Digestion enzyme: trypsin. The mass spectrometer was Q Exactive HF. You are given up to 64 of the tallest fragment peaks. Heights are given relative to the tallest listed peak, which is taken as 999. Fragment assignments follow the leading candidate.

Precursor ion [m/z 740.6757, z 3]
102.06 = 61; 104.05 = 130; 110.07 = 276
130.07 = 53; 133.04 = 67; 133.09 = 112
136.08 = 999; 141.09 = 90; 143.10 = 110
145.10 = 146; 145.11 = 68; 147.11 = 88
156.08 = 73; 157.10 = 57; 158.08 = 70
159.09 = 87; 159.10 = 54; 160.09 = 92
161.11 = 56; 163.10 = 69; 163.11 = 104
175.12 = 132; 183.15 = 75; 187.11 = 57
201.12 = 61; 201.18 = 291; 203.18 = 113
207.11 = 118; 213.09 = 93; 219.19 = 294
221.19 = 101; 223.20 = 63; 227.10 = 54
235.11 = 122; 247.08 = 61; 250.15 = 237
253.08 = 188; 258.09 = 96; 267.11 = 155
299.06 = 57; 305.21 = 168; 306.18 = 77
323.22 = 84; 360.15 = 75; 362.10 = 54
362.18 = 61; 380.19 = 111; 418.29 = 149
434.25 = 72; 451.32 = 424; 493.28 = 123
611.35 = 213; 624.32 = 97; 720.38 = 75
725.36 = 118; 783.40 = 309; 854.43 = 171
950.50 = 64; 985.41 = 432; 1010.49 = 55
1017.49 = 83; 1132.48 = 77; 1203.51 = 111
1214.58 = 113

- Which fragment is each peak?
  451.32: y1 +K[+304.2054]; 611.35: y2 +C[+57.0215]; 306.18: y2++; 783.40: y4 +GD; 854.43: y5 +A; 1017.49: y6 +Y; 267.11: b2 +HE; 380.19: b3 +I; 493.28: b4 +I; 624.32: b5 +M; 985.41: b8 +DMD; 1132.48: b9 +F; 1203.51: b10 +A; 362.18: b3-H2O; 207.11: AY-CO internal; 235.11: AY internal; 247.08: MD internal; 362.10: DMD internal; 102.06: imm(E); 104.05: imm(M); 110.07: imm(H); 133.04: imm(C(cam)); 136.08: imm(Y)

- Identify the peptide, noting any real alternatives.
  HEIIMDMDFAYAGDC[+57.0215]K[+304.2054], 99%

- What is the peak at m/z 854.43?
  The peak at m/z 854.43 belongs to y5, i.e. the last 5 residues (AGDCK), charge 1+.

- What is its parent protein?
  Extended synaptotagmin-like protein 2a (C7M84_018903, A0A3R7P7N6), residues 279 to 294.

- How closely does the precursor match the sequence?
  Calculated m/z: 740.6741; error: +2.2 ppm.

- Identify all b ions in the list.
  b2, b3, b4, b5, b8, b9 and b10.